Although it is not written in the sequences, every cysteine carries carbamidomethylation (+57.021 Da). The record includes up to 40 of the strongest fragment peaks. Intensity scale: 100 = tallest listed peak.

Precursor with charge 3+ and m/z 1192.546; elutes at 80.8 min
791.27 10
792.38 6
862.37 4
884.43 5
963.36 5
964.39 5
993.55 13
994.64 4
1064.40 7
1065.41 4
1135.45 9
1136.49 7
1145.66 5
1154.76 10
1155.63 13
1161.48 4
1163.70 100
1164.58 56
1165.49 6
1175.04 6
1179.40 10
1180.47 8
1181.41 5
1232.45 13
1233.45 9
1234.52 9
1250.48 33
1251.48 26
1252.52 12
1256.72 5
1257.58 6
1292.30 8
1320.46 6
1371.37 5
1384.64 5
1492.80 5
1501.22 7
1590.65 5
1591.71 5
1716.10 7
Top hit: ILSCTPYSADAAPGWAFDGSSTGQATTANSDTNLK
Posterior probability: 0.90
Molecular formula: C152H231N41O57S
Calculated mass: 3574.6158 Da
Bond coverage: 12 of 34
Neutral mass: 3574.616 Da
Fragment ions: y23^2 at 1163.70; b12 at 1250.48; b12 isotope at 1251.48; b12-H2O at 1232.45; y20^2 at 993.55; b11 at 1179.40; y7 at 791.27; b12-H2O isotope at 1233.45; y11 at 1135.45; b11 isotope at 1180.47; y26^2 at 1292.30; y10 at 1064.40; y11 isotope at 1136.49; y30^2 at 1501.22; y13 at 1320.46; y7 isotope at 792.38; b15 at 1590.65; b15 isotope at 1591.71; y9 at 963.36; y18^2 at 884.43; b11-H2O at 1161.48; y8 at 862.37; y10 isotope at 1065.41

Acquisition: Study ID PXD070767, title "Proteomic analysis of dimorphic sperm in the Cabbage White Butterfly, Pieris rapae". Taxonomy: Pieris rapae rapae. Sperm from ejaculatory duct separated by panning in PBS with protease inhibitor, pelleted; tryptic peptides on 50 cm PepMap C18, 240 min gradient, Orbitrap Fusion Lumos DDA positive mode, CID MS2; label-free quantification in Proteome Discoverer 2.4. The sample: health: wild-caught adult male. Enzyme: trypsin. Precursors were fragmented using CID; instrument: Orbitrap Fusion Lumos. The fragment scans are low resolution (about ±0.5 m/z).